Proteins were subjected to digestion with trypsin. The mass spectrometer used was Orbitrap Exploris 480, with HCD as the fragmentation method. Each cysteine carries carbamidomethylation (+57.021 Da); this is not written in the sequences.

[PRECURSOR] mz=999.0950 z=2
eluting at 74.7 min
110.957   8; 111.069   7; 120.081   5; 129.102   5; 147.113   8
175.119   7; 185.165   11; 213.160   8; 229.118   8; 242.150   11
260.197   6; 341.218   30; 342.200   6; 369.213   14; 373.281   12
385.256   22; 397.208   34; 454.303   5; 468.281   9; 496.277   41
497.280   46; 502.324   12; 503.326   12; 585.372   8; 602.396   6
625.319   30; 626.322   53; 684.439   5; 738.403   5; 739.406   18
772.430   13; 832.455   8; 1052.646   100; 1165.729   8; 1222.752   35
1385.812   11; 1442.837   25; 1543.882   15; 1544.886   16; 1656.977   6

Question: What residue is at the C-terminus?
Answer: Arginine (R).

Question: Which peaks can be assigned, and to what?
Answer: y1 at 175.119, a2 at 185.165, b2 at 213.160, int IQ at 242.150, b3 at 341.218, int GIPT at 369.213, y3 at 385.256, b4 at 454.303, int PTGLV at 468.281, y5 at 585.372, y6 at 684.439, b8 at 832.455, y10 at 1052.646, y11 at 1165.729, y12 at 1222.752, y13 at 1385.812, y14 at 1442.837, y15 at 1543.882, y15 13C at 1544.886, y16 at 1656.977

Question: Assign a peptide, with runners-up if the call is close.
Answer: VIQLTGYGIPTGLVSIPLR
Confidence: 99%

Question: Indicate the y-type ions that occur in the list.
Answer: y1, y3, y5, y6, y10, y11, y12, y13, y14, y15 and y16.

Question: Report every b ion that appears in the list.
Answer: b2, b3, b4 and b8.

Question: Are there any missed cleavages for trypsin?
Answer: No.

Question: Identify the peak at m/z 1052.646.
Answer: mz=1052.646; ion=y10; description=the last 10 residues (PTGLVSIPLR), charge 1+